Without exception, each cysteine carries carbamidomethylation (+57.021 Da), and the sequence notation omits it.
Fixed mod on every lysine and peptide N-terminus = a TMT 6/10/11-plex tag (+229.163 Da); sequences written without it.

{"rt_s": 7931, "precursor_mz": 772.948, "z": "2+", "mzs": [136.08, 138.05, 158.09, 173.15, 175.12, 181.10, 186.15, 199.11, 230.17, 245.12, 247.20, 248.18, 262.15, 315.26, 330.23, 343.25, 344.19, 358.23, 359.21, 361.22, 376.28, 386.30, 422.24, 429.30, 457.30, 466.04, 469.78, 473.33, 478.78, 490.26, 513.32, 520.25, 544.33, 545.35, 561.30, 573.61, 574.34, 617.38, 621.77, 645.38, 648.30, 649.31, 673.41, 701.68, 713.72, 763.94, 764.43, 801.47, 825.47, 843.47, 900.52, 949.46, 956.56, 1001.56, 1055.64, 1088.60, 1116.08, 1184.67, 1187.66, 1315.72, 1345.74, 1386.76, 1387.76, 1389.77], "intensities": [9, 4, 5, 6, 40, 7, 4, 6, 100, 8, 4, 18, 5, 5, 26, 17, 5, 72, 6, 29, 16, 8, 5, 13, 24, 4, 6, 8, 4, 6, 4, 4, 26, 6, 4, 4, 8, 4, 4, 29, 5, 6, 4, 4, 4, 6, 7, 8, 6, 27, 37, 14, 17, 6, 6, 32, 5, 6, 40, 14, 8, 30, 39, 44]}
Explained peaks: 175.12 is y1, 262.15 is y2, 361.22 is y3, 490.26 is y4, 900.52 is y8, 1001.56 is y9, 1088.60 is y10, 1187.66 is y11, 358.23 is b1, 457.30 is b2, 544.33 is b3, 645.38 is b4, 843.47 is b6, 956.56 is b7, 1184.67 is b9, 158.09 is y1-17, 245.12 is y2-17, 344.19 is y3-17, 825.47 is b6-18, 330.23 is a1, 429.30 is a2, 617.38 is a4, 763.94 is precursor-18(2+), 764.43 is precursor-17(2+), 181.10 is TP-18 internal, 199.11 is TP internal, 230.17 is tag ion
Leading candidate: QVSTPTLVEVSR - 99%
Elemental formula: C64[13C]4H118N17[15N]O22 | Calculated mass: 1543.8773 Da | Intensity explained: 63% | Cleavages seen: 10 of 11 | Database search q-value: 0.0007 | Neutral mass: 1543.881 Da | Order not shown by the fragments: P5-T6

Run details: Sample from Homo sapiens. Peptides were produced with trypsin as the protease. MS/MS on Q Exactive, fragmentation by HCD.